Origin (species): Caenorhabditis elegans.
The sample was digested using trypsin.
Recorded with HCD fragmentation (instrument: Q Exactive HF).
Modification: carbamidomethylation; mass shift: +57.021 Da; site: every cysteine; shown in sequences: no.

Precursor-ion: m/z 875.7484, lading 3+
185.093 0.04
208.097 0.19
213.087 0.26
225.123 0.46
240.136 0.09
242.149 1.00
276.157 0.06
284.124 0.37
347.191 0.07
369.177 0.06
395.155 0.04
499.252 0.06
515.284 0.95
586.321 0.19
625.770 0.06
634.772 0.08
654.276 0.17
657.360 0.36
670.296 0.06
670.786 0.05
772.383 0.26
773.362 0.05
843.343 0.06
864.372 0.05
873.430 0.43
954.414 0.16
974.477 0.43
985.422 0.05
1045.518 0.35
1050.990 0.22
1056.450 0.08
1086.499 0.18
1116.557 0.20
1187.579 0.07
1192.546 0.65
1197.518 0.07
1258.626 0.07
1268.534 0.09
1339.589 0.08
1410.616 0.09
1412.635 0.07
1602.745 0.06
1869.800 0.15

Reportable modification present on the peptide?
Modifications to report: none.

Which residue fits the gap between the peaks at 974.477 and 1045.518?
The interval measures 71.041 and matches alanine (A), residue mass 71.037.

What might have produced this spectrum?
1. LQPDAPSGEKGDGDAAAATTDAAPAAEK	firm

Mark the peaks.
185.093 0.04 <int(PS)>
208.097 0.19 <unassigned>
213.087 0.26 <int(PD)>
225.123 0.46 <b2-NH3>
240.136 0.09 <int(AAP)>
242.149 1.00 <b2>
276.157 0.06 <y2>
284.124 0.37 <int(PDA)>
347.191 0.07 <y3>
369.177 0.06 <int(PAAE)>
395.155 0.04 <unassigned>
499.252 0.06 <int(PSGEK)>
515.284 0.95 <y5>
586.321 0.19 <y6>
625.770 0.06 <unassigned>
634.772 0.08 <unassigned>
654.276 0.17 <unassigned>
657.360 0.36 <y7>
670.296 0.06 <unassigned>
670.786 0.05 <unassigned>
772.383 0.26 <y8>
773.362 0.05 <y17²⁺>
843.343 0.06 <unassigned>
864.372 0.05 <unassigned>
873.430 0.43 <y9>
954.414 0.16 <unassigned>
974.477 0.43 <y10>
985.422 0.05 <unassigned>
1045.518 0.35 <y11>
1050.990 0.22 <y23²⁺>
1056.450 0.08 <unassigned>
1086.499 0.18 <y24²⁺>
1116.557 0.20 <y12>
1187.579 0.07 <y13>
1192.546 0.65 <y26²⁺>
1197.518 0.07 <unassigned>
1258.626 0.07 <y14>
1268.534 0.09 <unassigned>
1339.589 0.08 <unassigned>
1410.616 0.09 <unassigned>
1412.635 0.07 <unassigned>
1602.745 0.06 <y18>
1869.800 0.15 <unassigned>